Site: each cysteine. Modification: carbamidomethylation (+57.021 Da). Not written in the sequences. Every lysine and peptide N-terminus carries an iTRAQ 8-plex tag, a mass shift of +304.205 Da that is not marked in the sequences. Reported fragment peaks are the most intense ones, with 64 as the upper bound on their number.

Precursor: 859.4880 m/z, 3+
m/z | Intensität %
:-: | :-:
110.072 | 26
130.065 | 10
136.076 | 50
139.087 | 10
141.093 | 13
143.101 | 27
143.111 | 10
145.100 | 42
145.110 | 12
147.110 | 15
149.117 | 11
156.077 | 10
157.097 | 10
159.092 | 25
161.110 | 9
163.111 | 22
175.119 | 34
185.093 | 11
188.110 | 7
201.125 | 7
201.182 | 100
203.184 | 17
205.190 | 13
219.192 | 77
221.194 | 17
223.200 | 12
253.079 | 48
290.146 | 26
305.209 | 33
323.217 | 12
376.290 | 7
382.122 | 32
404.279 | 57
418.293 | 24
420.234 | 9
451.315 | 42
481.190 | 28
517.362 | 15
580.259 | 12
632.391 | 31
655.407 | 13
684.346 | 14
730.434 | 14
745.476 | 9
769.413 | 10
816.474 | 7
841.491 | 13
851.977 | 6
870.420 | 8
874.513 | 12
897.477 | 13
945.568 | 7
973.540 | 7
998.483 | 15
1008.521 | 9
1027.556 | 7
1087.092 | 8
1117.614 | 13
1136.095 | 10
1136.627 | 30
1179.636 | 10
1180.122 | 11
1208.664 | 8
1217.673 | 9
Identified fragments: 404.28 b1; 451.32 y1; 632.39 b3; 159.09 immonium W; 517.36 b2; 730.43 y7(2+); 655.41 y3; 841.49 y4; 1117.61 b8; 874.51 b5; 745.48 b4; 1087.09 y14(2+); 376.29 a1; 1027.56 y6; 945.57 b6; 851.98 y10(2+)
Ranked matches:
1) VLDLEAGDKGEWGFK (99%)
Modified residues: only the fixed ones
Theoretical neutral mass: 2575.4414 Da
Mass error: +0.3 ppm
Bond coverage: 11 of 14
From protein: COP9 signalosome complex subunit 2 (C7M84_008313, A0A3R7SSM7)
Residues: 57-71
Observed mass: 2575.442 Da
Residues the ladder does not order: G7-D8, G10-E11, G13-F14

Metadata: The sample is from Penaeus vannamei. Digestion enzyme: trypsin. MS instrument: Q Exactive HF.